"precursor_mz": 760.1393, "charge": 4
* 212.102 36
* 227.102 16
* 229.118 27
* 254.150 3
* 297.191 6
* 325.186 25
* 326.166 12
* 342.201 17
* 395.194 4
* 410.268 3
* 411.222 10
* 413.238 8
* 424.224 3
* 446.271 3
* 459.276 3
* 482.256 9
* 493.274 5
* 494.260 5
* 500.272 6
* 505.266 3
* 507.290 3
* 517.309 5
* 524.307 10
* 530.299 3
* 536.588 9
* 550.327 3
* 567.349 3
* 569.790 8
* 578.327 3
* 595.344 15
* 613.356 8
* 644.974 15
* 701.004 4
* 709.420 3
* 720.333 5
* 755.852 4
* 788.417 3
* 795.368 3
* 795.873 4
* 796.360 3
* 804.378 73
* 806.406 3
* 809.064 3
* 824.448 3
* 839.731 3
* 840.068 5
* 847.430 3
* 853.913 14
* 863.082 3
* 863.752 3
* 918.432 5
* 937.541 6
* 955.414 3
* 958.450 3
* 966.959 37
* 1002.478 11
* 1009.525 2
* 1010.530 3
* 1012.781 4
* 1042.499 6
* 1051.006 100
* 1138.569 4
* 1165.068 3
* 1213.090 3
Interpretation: DLLASLPNIPAPEVPAGEDEHGNLEQRR (0.99)
Mods: none
Elemental formula: C130H209N39O45
Intensity explained: 83%
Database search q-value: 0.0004
From protein: Serine--tRNA ligase (serS, B8GX53)
Position in protein: 100-127
Organism: Caulobacter vibrioides
Neutral mass: 3036.528 Da
Residues whose order the peaks leave open: D1-L2, P7-N8, G17-D19, H21-E25, Q26-R28
Interpreted peaks:
* 212.102 36 "int(PN)"
* 227.102 16 "int(PE)"
* 229.118 27 "b2"
* 254.150 3 "n/a"
* 297.191 6 "n/a"
* 325.186 25 "int(LPN)"
* 326.166 12 "n/a"
* 342.201 17 "b3"
* 395.194 4 "int(PAPE)"
* 410.268 3 "n/a"
* 411.222 10 "n/a"
* 413.238 8 "b4"
* 424.224 3 "n/a"
* 446.271 3 "n/a"
* 459.276 3 "y3"
* 482.256 9 "b5-H2O"
* 493.274 5 "int(PNIPA)"
* 494.260 5 "int(PAPEV)"
* 500.272 6 "b5"
* 505.266 3 "y8 2+"
* 507.290 3 "n/a"
* 517.309 5 "n/a"
* 524.307 10 "n/a"
* 530.299 3 "n/a"
* 536.588 9 "y14 3+"
* 550.327 3 "n/a"
* 567.349 3 "n/a"
* 569.790 8 "y9 2+"
* 578.327 3 "n/a"
* 595.344 15 "b6-H2O"
* 613.356 8 "b6"
* 644.974 15 "y17 3+"
* 701.004 4 "y19 3+"
* 709.420 3 "n/a"
* 720.333 5 "y12 2+"
* 755.852 4 "y13 2+"
* 788.417 3 "n/a"
* 795.368 3 "y14-H2O 2+"
* 795.873 4 "y14-H2O 2+ 13C"
* 796.360 3 "n/a"
* 804.378 73 "y14 2+"
* 806.406 3 "n/a"
* 809.064 3 "y22 3+"
* 824.448 3 "b8"
* 839.731 3 "n/a"
* 840.068 5 "n/a"
* 847.430 3 "n/a"
* 853.913 14 "y15 2+"
* 863.082 3 "n/a"
* 863.752 3 "n/a"
* 918.432 5 "y16 2+"
* 937.541 6 "b9"
* 955.414 3 "n/a"
* 958.450 3 "y17-NH3 2+"
* 966.959 37 "y17 2+"
* 1002.478 11 "y18 2+"
* 1009.525 2 "y8"
* 1010.530 3 "y8 13C"
* 1012.781 4 "n/a"
* 1042.499 6 "y19-NH3 2+"
* 1051.006 100 "y19 2+"
* 1138.569 4 "y9"
* 1165.068 3 "n/a"
* 1213.090 3 "y22 2+"

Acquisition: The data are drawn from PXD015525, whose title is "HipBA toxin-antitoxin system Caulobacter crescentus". The material is from Caulobacter vibrioides NA1000. Experimental condition: strain: NA1000; material: cells; genotype: wild type; time: exponential phase; medium: PYE; extract: SCX fraction, IMAC phosphopeptide enrichment. The protease here was trypsin. Acquired on Q Exactive with HCD.